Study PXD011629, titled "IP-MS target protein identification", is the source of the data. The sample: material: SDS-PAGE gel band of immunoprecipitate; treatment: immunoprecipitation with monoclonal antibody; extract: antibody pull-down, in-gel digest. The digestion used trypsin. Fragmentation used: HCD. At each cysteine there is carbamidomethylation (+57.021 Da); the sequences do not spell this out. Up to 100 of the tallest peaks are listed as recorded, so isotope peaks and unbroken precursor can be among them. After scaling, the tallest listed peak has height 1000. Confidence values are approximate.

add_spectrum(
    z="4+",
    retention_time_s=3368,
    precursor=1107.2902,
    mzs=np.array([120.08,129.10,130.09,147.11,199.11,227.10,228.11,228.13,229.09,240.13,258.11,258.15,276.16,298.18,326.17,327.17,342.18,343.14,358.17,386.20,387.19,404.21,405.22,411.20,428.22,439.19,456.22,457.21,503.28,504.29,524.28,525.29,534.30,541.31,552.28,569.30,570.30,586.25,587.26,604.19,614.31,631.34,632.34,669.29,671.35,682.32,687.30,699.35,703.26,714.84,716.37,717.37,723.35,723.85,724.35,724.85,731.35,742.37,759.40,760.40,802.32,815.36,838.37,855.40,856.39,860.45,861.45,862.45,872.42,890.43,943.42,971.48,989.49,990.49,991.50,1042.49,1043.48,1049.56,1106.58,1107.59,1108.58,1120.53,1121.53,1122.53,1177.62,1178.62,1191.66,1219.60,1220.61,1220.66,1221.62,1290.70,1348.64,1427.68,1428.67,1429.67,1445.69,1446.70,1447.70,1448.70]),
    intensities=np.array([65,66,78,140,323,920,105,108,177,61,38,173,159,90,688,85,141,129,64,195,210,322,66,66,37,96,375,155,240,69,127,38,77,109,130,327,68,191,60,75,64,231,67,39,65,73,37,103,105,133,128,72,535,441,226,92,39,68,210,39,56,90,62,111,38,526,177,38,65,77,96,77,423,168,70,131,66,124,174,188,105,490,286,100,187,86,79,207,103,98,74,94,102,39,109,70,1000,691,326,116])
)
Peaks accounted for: 1445.69 (y_12), 227.10 (int(PE)), 1446.70 (y_12 isotope), 326.17 (int(PEV)), 723.35 (y_12++), 860.45 (y_7), 1120.53 (y_9), 723.85 (y_12++ isotope), 989.49 (y_8), 456.22 (b_4), 569.30 (b_5), 1447.70 (y_12 2nd isotope), 199.11 (int(PE-CO)), 404.21 (y_3), 1121.53 (y_9 isotope), 503.28 (y_4), 631.34 (y_5), 724.35 (y_12++ 2nd isotope), 759.40 (y_6), 387.19 (y_3-NH3), 1219.60 (y_10), 386.20 (y_3-H2O), 586.25 (int(PEVME)), 229.09 (int(NN)), 861.45 (y_7 isotope), 258.15 (y_2-H2O), 990.49 (y_8 isotope), 276.16 (y_2), 457.21 (int(PEVM)), 342.18 (b_3), 147.11 (y_1), 552.28 (b_5-NH3), 343.14 (int(NNN)), 716.37 (b_6), 1448.70 (y_12 3rd isotope), 541.31 (a_5), 1428.67 (y_12-NH3), 228.13 (b_2), 703.26 (int(PEDDM[Oxidation]V)), 228.11 (int(PE) isotope), 699.35 (b_6-NH3), 1220.61 (y_10 isotope), 1348.64 (y_11), 1122.53 (y_9 2nd isotope), 439.19 (b_4-NH3), 724.85 (y_12++ 3rd isotope), 298.18 (int(PVT)), 327.17 (int(PEV) isotope), 130.09 (y_1-NH3), 534.30 (int(PVTHV)), 971.48 (y_8-H2O), 890.43 (b_8), 604.19 (int(PEDDM[Oxidation])), 1221.62 (y_10 2nd isotope), 717.37 (b_6 isotope), 991.50 (y_8 2nd isotope), 1429.67 (y_12-NH3 isotope), 504.29 (y_4 isotope), 742.37 (y_6-NH3), 570.30 (b_5 isotope), 632.34 (y_5 isotope), 129.10 (y_1-H2O), 405.22 (y_3 isotope), 120.08 (immonium F), 872.42 (b_8-H2O), 358.17 (int(TQQ)), 614.31 (y_5-NH3), 587.26 (int(PEVME) isotope), 1427.68 (y_12-H2O), 760.40 (y_6 isotope), 862.45 (y_7 2nd isotope), 258.11 (int(QE)), 687.30 (int(PEVMET)), 428.22 (a_4)
Possible sequences:
1. INNNIFSSPEDDM[Oxidation]VVAPVTHVSVTLDGIPEVMETQQVQEK | high
PTMs: oxidation on M13 | Molecular formula: C190H305N49O68S2 | Precursor error: -0.9 ppm | Bond coverage: 18 of 39 | Source protein: ETS-related transcription factor Elf-1 (ELF1, P32519) | Location: 120-159 | Protein's organism: Homo sapiens | Precursor neutral mass: 4425.132 Da | Residues the ladder does not order: I1-N2, P9-I28